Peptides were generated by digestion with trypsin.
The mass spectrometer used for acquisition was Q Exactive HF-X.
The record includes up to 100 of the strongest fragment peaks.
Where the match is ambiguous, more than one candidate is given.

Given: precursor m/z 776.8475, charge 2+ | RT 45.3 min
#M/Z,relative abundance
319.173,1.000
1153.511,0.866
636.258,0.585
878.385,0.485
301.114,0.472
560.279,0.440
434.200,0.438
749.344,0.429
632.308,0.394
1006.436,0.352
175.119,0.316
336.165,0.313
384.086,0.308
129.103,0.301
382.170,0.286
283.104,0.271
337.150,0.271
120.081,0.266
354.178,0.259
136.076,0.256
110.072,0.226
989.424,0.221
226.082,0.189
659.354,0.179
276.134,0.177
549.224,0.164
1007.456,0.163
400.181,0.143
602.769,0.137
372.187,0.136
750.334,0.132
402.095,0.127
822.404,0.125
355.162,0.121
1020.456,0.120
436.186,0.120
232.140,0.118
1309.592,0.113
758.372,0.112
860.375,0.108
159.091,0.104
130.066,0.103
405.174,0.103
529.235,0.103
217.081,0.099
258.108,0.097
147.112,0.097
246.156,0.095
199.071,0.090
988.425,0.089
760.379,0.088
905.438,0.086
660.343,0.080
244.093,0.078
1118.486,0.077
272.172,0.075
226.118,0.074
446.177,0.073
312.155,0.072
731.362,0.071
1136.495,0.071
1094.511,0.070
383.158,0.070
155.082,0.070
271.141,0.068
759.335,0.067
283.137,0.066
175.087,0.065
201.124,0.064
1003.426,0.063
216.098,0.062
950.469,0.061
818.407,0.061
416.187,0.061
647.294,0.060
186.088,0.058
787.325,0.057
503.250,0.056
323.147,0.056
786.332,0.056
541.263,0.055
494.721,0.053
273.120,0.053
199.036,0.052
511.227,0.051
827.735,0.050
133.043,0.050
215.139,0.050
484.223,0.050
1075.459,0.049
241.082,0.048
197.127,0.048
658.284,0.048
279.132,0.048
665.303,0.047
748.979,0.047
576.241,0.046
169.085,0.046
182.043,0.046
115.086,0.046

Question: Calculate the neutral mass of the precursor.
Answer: 1551.680 Da, i.e. (m/z − 1.00728) × 2.

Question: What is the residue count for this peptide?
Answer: 14 residues long.

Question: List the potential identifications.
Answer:
1) ENGVFQEISN[Deamidated]N[Deamidated]SGR (99%)

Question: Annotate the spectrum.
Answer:
  120.081 immonium F
  175.119 y1
  201.124 internal IS
  216.098 a2
  226.082 b2-H2O
  232.140 y2
  244.093 b2
  258.108 internal QE
  271.141 internal NGV
  273.120 a3
  276.134 internal FQ
  283.104 b3-H2O
  301.114 b3
  319.173 y3
  372.187 a4
  382.170 b4-H2O
  383.158 b4-NH3
  400.181 b4
  405.174 internal FQE
  416.187 y4-H2O
  434.200 y4
  494.721 y9-H2O++
  529.235 b5-H2O
  549.224 y5
  636.258 y6
  658.284 b6-NH3
  749.344 y7
  787.325 b7-NH3
  860.375 y8-H2O
  878.385 y8
  988.425 y9-H2O
  989.424 y9-NH3
  1006.436 y9
  1136.495 y10-NH3
  1153.511 y10
  1309.592 y12

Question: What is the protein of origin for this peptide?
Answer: Neuroplastin (Nptn, A0A8C2M5G9), residues 274 to 287 (other genes whose proteins hold it: 1).

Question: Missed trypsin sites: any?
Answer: None.

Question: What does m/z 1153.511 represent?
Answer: For m/z 1153.511, the assignment is y10: the last 10 residues (FQEISNNSGR), charge 1+.